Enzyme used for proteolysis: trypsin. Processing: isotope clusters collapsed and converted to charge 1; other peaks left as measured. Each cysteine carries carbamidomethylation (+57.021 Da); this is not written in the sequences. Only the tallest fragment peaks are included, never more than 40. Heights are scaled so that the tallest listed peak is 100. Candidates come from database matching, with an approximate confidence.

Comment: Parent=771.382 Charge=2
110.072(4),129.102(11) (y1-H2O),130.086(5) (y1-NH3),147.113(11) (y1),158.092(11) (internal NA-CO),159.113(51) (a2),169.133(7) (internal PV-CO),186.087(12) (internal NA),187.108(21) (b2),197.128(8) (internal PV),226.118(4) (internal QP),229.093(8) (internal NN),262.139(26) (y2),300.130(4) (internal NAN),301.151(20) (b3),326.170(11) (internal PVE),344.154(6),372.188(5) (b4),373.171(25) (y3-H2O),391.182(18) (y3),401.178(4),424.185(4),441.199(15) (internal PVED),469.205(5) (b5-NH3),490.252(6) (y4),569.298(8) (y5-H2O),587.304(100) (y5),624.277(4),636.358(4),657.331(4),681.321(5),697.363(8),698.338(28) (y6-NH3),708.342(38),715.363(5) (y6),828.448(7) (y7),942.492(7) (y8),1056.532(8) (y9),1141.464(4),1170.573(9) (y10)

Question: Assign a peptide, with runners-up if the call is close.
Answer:
* SVNANNNIQPVEDK (99%)

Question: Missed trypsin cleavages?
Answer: Zero.

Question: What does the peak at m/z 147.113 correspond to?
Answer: m/z 147.113 corresponds to y1, i.e. the last residue (K), charge 1+.

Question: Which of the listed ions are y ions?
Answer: y1, y2, y3, y4, y5, y6, y7, y8, y9 and y10.

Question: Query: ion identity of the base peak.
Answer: The peak at m/z 587.304 belongs to y5, i.e. the last 5 residues (PVEDK), charge 1+.